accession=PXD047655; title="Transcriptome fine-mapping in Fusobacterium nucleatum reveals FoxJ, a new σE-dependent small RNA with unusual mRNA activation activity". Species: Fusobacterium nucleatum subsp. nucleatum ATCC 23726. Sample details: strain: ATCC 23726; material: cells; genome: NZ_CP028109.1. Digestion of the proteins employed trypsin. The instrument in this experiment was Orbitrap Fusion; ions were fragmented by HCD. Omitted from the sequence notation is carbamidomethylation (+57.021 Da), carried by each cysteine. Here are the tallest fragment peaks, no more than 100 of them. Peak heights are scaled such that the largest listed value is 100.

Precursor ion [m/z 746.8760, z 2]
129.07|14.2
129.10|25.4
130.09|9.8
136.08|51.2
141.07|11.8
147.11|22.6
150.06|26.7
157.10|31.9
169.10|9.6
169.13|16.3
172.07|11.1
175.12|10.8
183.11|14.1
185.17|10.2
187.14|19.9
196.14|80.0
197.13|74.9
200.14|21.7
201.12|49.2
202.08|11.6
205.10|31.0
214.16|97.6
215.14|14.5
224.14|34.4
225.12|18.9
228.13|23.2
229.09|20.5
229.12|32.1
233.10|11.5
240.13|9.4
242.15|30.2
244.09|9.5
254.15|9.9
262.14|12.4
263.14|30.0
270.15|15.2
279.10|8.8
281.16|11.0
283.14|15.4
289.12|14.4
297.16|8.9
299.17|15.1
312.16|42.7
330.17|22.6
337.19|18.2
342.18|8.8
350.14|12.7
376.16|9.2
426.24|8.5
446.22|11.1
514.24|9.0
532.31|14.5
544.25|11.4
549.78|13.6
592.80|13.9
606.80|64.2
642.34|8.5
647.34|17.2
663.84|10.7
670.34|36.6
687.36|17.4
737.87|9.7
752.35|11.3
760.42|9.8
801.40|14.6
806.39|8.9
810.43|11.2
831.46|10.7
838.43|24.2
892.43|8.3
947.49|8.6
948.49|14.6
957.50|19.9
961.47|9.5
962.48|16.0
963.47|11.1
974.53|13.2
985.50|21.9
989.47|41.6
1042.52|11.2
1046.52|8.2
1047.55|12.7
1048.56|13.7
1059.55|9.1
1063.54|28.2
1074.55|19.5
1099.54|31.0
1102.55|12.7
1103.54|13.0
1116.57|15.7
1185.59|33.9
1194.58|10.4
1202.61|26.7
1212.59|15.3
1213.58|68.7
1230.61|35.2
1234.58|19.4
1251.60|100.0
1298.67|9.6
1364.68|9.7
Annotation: 150.06 = y1+ | 169.10 = int(PA) | 172.07 = int(GN) | 200.14 = int(NL-CO) | 205.10 = int(MT-CO) | 214.16 = a2+ | 224.14 = b2-H2O+ | 225.12 = b2-NH3+ | 228.13 = int(NL) | 229.09 = int(GGN) | 233.10 = int(MT) | 242.15 = b2+ | 263.14 = y2+ | 281.16 = b3-H2O+ | 299.17 = b3+ | 342.18 = int(GGNL) | 376.16 = int(FGGN) | 426.24 = int(TRPA) | 446.22 = int(GMTR) | 514.24 = b5-NH3+ | 544.25 = int(PAFGGN) | 549.78 = b11-H2O++ | 606.80 = b12-H2O++ | 663.84 = b13-NH3++ | 670.34 = b6-NH3+ | 687.36 = b6+ | 737.87 = p-H2O++ | 806.39 = y8+ | 838.43 = b8-NH3+ | 962.48 = y9+ | 985.50 = b9-NH3+ | 1042.52 = b10-NH3+ | 1059.55 = b10+ | 1063.54 = y10+ | 1099.54 = b11-NH3+ | 1116.57 = b11+ | 1194.58 = y11+ | 1202.61 = a12+ | 1212.59 = b12-H2O+ | 1213.58 = b12-NH3+ | 1230.61 = b12+ | 1234.58 = y12-NH3+ | 1251.60 = y12+ | 1364.68 = y13+
Peptide: QLGMTRPAFGGNLM
Estimated probability: 99%
PTMs: none
Calculated mass: 1491.7326 Da
Error: +3.2 ppm
Matched intensity: 50%
Backbone bonds with an ion: 10 of 13
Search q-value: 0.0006
Protein: Electron transfer flavoprotein FAD-binding domain protein (etfA, D5RDU7)
Residues: 191-204
Taxon: Fusobacterium nucleatum
Observed mass: 1491.737 Da
Cleavage: one end was not made by the enzyme
Residues whose order the peaks leave open: P7-G10